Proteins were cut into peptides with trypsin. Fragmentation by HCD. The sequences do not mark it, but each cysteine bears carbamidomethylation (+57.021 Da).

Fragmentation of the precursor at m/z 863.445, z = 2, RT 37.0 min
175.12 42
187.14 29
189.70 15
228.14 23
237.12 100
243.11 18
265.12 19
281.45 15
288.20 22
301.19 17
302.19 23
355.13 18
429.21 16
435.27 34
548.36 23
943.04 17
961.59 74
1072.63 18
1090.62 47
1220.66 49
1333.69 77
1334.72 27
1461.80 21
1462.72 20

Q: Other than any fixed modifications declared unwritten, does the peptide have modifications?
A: No, none to report.

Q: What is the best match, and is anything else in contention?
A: TYQNEEVSNILFLR
How sure: 99%

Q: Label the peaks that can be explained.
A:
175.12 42 y1
187.14 29 ?
189.70 15 ?
228.14 23 ?
237.12 100 a2
243.11 18 QN internal
265.12 19 b2
281.45 15 ?
288.20 22 y2
301.19 17 ?
302.19 23 ?
355.13 18 ?
429.21 16 ?
435.27 34 y3
548.36 23 y4
943.04 17 ?
961.59 74 y8
1072.63 18 y9-H2O
1090.62 47 y9
1220.66 49 ?
1333.69 77 y11
1334.72 27 ?
1461.80 21 y12
1462.72 20 ?